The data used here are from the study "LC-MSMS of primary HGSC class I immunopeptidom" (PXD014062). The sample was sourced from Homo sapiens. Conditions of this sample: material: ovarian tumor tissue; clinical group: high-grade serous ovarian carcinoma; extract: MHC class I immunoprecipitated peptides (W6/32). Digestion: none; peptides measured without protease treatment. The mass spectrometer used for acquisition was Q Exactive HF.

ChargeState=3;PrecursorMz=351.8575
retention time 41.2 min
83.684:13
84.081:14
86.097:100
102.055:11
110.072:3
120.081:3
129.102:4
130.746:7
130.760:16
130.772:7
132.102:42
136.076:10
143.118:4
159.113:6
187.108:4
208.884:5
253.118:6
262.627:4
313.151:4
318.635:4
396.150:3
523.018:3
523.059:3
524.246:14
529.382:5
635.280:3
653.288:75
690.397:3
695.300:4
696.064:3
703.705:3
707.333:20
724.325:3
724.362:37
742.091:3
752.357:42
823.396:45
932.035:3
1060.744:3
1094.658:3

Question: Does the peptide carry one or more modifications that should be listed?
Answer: No, nothing to report.

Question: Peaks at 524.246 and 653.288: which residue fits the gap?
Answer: The difference is 129.042, which corresponds to glutamate (E), residue mass 129.043.

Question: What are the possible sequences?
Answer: KEEHEVAVL [0.99]

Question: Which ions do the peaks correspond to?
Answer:
84.081  Imm-K-NH3
86.097  Imm-L/I
102.055  Imm-E
110.072  Imm-H
132.102  y1
262.627  b4++
318.635  b5-NH3++
396.150  EEH internal
524.246  b4
635.280  b5-H2O
653.288  b5
724.362  a6
752.357  b6
823.396  b7